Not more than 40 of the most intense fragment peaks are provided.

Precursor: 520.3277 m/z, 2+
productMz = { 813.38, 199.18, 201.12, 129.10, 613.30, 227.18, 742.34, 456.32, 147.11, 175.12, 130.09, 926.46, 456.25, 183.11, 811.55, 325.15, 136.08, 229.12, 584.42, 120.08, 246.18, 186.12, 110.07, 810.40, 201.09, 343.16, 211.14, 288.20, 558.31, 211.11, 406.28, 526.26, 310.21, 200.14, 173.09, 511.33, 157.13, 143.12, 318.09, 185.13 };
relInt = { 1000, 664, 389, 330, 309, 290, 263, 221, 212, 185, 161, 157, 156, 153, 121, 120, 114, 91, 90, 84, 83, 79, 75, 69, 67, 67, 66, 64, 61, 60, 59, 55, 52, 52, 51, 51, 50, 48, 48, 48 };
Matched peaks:
- 147.11: y(1)
- 246.18: y(2)
- 456.32: y(4)
- 584.42: y(5)
- 811.55: y(7)
- 406.28: y(7)(2+)
- 229.12: b(2)
- 343.16: b(3)
- 456.25: b(4)
- 129.10: y(1)-H2O
- 130.09: y(1)-NH3
- 211.11: b(2)-H2O
- 325.15: b(3)-H2O
- 201.12: a(2)
- 511.33: p-H2O(2+)
- 310.21: internal PIV
Putative peptide: EVNLKPIVK
Conf.: 99%
PTMs: none; Chemical formula: C48H86N12O13; Precursor mass error: -2.8 ppm

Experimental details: enzyme=trypsin. Fragmentation used: HCD.